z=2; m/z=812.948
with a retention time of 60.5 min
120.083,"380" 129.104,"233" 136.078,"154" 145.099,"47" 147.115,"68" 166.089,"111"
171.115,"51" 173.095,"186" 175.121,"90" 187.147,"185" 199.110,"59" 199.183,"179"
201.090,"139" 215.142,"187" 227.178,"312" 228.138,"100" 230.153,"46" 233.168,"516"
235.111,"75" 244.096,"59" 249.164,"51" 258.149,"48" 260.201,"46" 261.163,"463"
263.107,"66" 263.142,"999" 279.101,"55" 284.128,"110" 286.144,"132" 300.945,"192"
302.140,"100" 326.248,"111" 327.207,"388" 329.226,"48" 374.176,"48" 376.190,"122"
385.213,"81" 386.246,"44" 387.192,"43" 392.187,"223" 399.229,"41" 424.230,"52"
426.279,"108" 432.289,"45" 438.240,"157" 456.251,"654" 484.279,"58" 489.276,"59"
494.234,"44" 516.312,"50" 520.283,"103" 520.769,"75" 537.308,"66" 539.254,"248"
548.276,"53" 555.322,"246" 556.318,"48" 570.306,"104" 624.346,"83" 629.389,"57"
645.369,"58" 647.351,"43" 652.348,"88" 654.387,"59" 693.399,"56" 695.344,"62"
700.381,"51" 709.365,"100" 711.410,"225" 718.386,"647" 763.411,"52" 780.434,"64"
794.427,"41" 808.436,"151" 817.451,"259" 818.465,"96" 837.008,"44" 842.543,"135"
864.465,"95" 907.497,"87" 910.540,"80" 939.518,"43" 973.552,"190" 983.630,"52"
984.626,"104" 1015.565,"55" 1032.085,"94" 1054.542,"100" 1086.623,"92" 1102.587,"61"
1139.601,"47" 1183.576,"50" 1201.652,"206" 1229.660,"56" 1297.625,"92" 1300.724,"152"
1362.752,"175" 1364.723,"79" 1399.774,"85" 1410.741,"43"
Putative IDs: {"FLYDLGVVPTKEPF": "70%", "FLYDIGVVPTKEPF": "30%"}
Leucine and isoleucine cannot be told apart here.
Peaks accounted for (best match): 263.142 is y2+, 456.251 is int PTKE, 718.386 is y6+, 233.168 is a2+, 261.163 is b2+, 327.207 is int PTK, 120.083 is immonium F, 817.451 is y7+, 539.254 is b4+, 392.187 is y3+, 1201.652 is y11+, 973.552 is y9+, 1362.752 is b12+, 136.078 is immonium Y, 808.436 is b7+, 286.144 is int DLG, 166.089 is y1+, 426.279 is int VPTK, 520.283 is y4+, 709.365 is b6+, 1086.623 is y10+, 652.348 is b5+, 907.497 is b8+, 624.346 is a5+, 385.213 is int DLGV, 1364.723 is y12+, 780.434 is a7+, 199.110 is int PT, 279.101 is int YD, 424.230 is b3+, 700.381 is y6-H2O+, 171.115 is int LG, 258.149 is int KE, 374.176 is y3-H2O+, 230.153 is int TK

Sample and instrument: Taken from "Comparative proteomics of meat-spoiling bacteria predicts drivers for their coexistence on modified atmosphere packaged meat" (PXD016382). Experimental condition: material: bacterial cells; medium: meat simulation medium; time: exponential growth phase. Digestion: trypsin. The fragmentation method was HCD, and the measurements were made on Q Exactive HF-X.